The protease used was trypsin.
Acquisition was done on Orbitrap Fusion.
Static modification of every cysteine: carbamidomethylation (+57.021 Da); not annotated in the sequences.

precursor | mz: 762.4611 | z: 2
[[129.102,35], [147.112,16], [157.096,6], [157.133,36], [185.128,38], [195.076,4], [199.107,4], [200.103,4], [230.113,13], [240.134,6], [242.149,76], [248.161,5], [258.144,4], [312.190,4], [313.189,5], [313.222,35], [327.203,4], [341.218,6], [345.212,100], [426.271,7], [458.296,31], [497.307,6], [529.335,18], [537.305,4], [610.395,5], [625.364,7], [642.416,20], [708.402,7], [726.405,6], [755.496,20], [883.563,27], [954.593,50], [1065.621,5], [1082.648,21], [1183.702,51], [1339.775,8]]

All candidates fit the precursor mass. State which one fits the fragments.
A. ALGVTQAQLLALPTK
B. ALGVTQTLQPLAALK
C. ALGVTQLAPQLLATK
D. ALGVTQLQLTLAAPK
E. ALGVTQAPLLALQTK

A; ALGVTQAQLLALPTK.

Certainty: confident, 99%
Interpreted peaks:
* 147.11 = y1
* 248.16 = y2
* 345.21 = y3
* 458.30 = y4
* 529.34 = y5
* 642.42 = y6
* 755.50 = y7
* 883.56 = y8
* 954.59 = y9
* 1082.65 = y10
* 1183.70 = y11
* 1339.78 = y13
* 185.13 = b2
* 242.15 = b3
* 341.22 = b4
* 129.10 = y1-H2O
* 327.20 = y3-H2O
* 1065.62 = y10-NH3
* 157.13 = a2
* 313.22 = a4
* 157.10 = internal-GV
* 199.11 = internal-PT
* 200.10 = internal-QA
* 230.11 = internal-TQ
* 240.13 = internal-GVT-H2O
* 258.14 = internal-GVT
* 312.19 = internal-LPT
* 426.27 = internal-AQLL